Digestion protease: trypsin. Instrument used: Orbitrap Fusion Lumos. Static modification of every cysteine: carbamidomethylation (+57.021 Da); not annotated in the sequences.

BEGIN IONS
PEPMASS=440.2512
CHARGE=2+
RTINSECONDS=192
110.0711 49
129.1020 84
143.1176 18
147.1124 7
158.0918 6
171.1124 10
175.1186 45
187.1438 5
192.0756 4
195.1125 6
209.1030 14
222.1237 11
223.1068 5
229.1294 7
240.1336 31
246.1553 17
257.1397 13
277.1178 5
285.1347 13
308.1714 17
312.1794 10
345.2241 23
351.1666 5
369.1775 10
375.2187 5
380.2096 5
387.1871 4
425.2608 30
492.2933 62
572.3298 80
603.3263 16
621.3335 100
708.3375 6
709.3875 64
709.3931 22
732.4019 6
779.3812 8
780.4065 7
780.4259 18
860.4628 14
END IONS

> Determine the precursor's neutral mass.
878.488 Da, which is the difference m/z − 1.00728 multiplied by 2.

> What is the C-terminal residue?
Residue: arginine (R).

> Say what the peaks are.
m/z 110.07: Imm-H
m/z 143.12: a2
m/z 158.09: y1-NH3
m/z 171.11: b2
m/z 175.12: y1
m/z 209.10: AH internal
m/z 257.14: HF-CO internal
m/z 285.13: HF internal
m/z 308.17: b3
m/z 312.18: y2
m/z 425.26: y3
m/z 572.33: y4
m/z 709.39: y5
m/z 780.43: y6

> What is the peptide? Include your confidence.
VAHFIHR
Estimated confidence: 0.99

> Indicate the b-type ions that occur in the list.
b2 and b3.

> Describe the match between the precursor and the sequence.
The m/z should be 440.2510 in theory, so the error is +0.4 ppm.